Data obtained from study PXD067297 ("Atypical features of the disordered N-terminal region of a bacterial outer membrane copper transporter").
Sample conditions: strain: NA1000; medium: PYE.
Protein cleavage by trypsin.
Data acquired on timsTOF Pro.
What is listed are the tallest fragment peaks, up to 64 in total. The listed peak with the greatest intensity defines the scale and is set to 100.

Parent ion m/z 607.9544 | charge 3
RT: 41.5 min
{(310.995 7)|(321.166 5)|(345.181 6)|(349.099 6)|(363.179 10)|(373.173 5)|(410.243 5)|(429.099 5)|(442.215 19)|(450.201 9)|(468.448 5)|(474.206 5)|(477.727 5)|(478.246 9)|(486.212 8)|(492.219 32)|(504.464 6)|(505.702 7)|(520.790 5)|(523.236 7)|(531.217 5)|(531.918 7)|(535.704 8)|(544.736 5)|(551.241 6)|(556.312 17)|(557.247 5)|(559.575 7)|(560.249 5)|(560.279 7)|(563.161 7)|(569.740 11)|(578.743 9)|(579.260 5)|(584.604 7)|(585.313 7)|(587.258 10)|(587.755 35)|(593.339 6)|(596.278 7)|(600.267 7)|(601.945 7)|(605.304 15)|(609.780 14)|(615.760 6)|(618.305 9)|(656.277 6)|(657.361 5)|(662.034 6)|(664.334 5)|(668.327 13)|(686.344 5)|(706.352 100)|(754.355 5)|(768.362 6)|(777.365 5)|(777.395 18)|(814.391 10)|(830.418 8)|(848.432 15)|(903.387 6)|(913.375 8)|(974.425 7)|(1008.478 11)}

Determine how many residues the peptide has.
16 residues in total.

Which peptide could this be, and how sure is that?
NVTQLEEC[+57.0215]AATLEGMR
Confidence: 99%

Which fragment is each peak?
363.179 is y3 +GMR; 492.219 is y4 +E; 605.304 is y5 +L; 706.352 is y6 +T; 777.395 is y7 +A; 848.432 is y8 +A; 1008.478 is y9 +C[+57.0215]; 754.355 is y13 2+; 556.312 is b5; 814.391 is b7 +EE; 974.425 is b8 +C[+57.0215]; 474.206 is y4-H2O; 830.418 is y8-H2O; 560.249 is y10-H2O 2+; 668.327 is b6-NH3; 601.945 is precursor-H2O 3+

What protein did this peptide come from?
Lipoprotein (CCNA_01534, A0A0H3C865), residues 53 to 68.

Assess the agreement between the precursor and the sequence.
The calculated m/z is 607.9538, so the error is +0.9 ppm.

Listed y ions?
y3, y4, y5, y6, y7, y8, y9 and y13.

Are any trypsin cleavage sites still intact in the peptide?
Zero missed sites.